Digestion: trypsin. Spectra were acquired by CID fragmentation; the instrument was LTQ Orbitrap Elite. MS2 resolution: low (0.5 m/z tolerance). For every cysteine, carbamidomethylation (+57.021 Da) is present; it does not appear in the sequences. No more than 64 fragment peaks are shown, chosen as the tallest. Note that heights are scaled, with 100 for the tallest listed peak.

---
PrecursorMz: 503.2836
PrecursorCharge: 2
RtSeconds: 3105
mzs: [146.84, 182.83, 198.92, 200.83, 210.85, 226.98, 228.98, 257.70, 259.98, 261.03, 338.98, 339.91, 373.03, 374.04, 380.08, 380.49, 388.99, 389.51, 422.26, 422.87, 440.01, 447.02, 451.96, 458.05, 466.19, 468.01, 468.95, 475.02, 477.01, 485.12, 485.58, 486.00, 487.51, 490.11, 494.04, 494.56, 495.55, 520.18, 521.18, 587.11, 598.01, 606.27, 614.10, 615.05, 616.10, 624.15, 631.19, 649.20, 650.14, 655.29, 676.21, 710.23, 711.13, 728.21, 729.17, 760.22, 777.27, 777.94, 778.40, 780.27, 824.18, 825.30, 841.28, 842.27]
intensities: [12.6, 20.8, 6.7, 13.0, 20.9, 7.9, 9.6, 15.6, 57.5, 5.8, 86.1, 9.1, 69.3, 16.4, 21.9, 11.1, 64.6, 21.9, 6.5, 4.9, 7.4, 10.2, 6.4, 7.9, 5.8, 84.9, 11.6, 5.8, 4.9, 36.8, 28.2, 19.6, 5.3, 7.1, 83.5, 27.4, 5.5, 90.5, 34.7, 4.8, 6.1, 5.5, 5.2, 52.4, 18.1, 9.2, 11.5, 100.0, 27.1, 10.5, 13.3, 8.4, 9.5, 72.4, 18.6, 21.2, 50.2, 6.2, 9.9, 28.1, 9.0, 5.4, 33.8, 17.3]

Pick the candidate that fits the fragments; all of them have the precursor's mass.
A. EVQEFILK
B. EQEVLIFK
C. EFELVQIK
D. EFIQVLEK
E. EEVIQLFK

A. How many b and y ions match? 9 for A, 5 for B, 4 for C, 4 for D and 2 for E.

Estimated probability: 99%
Ions assigned: 649.20 = y5, 520.18 = y4, 338.98 = b3-H2O, 468.01 = b4-H2O, 494.04 = precursor-H2O^2, 728.21 = b6-H2O, 373.03 = y3, 388.99 = y6^2, 259.98 = y2, 777.27 = y6, 521.18 = y4+i, 841.28 = b7-H2O, 650.14 = y5+i, 760.22 = y6-NH3, 210.85 = b2-H2O, 374.04 = y3+i, 146.84 = y1, 468.95 = b4-H2O+i, 631.19 = y5-H2O, 228.98 = b2, 458.05 = a4